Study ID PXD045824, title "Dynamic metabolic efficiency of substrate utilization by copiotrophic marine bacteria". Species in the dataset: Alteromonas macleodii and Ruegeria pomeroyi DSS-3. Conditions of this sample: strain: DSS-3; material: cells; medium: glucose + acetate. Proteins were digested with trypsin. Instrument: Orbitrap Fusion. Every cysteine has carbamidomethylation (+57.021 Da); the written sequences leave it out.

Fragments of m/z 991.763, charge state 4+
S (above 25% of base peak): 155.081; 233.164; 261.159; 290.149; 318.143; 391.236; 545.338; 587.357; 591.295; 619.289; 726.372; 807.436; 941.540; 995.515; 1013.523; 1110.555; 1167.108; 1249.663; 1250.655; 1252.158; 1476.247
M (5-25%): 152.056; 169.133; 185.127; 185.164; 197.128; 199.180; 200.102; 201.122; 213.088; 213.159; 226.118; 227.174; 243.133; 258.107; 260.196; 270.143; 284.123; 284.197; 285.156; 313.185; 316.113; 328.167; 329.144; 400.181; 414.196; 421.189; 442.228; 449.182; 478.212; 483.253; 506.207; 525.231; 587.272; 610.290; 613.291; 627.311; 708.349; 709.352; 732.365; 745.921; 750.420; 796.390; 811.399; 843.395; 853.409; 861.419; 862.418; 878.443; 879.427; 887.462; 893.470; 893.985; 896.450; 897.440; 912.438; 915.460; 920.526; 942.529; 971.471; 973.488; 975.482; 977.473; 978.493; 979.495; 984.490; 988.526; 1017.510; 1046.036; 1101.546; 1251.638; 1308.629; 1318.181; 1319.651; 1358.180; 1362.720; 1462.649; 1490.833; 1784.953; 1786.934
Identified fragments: y2 +IK = 260.20, y3 +M = 391.24, y5 +PV = 587.36, y6 +Y = 750.42, y7 +G = 807.44, y8 +I = 920.53, y11 +SNQ = 1249.66, y12 +I = 1362.72, y13 +K = 1490.83, y13++ = 745.92, y18++ = 988.53, y19++ +D = 1046.04, y20++ +E = 1110.56, y21++ +I = 1167.11, y23++ +GL = 1252.16, y27++ = 1476.25, y27+++ = 984.49, y28+++ +V = 1017.51, b2 +IA = 185.13, b3 +Q = 313.19, b4 +E = 442.23, b6 +AN = 627.31, b7 +V = 726.37, b10 +STV = 1013.52, b26++ = 1358.18, y20-H2O++ = 1101.55, b6-NH3 = 610.29, b7-NH3 = 709.35, b8-NH3 = 796.39, b9-H2O = 896.45, b9-NH3 = 897.44, b10-H2O = 995.52, internal PG = 155.08, internal VP-CO = 169.13, internal VP = 197.13, internal LI-CO = 199.18, internal AQ = 200.10, internal TV = 201.12, internal LI = 227.17, internal IE = 243.13, internal QE = 258.11, internal GLI = 284.20, internal ANV = 285.16, internal EDA = 316.11, internal PGY = 318.14, internal PVM = 328.17, internal AQE = 329.14, internal AQEA = 400.18, internal EANV = 414.20, internal PGYM = 449.18, internal PGYMG = 506.21, internal PGYMGL = 619.29
Putative peptide: IAQEANVSTVPGYMGLIEDADEAVKISNQIGYPVMIK 0.90
Mods: none
Calculated monoisotopic mass: 3963.0009 Da
Backbone bonds with an ion: 21 of 36
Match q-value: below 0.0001
Taxon: Ruegeria pomeroyi